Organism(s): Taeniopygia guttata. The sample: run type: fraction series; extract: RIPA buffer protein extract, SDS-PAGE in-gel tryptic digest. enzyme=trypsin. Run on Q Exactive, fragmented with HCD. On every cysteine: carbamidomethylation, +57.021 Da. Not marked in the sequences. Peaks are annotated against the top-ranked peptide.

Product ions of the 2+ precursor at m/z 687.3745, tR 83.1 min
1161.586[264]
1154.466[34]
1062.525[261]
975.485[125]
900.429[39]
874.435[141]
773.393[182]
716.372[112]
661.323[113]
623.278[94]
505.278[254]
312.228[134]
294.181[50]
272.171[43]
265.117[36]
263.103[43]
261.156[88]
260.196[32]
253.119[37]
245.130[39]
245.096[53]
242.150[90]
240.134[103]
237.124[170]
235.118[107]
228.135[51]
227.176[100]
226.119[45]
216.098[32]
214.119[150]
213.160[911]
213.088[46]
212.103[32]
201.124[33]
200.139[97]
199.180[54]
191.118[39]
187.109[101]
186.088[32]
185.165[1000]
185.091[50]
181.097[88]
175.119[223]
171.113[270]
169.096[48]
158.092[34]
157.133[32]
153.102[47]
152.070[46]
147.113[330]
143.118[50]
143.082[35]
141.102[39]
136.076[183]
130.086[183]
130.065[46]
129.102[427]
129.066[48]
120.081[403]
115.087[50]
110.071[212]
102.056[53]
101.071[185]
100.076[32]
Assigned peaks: 147.113 -> y1; 261.156 -> y2; 505.278 -> y4; 716.372 -> y6; 773.393 -> y7; 874.435 -> y8; 975.485 -> y9; 1062.525 -> y10; 1161.586 -> y11; 213.160 -> b2; 312.228 -> b3; 129.102 -> y1-H2O; 130.086 -> y1-NH3; 185.165 -> a2; 169.096 -> int. VS-H2O; 187.109 -> int. VS; 212.103 -> int. PN; 245.130 -> int. PF; 120.081 -> immonium F
ID: VIVSTTGPNPFNK (0.99)
Molecular formula: C62H100N16O19
Monoisotopic mass: 1372.7351 Da
Precursor error: -0.4 ppm
Share of listed intensity explained: 59%
Bonds covered: 9 of 12
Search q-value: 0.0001
Organism: Taeniopygia guttata
Observed mass: 1372.734 Da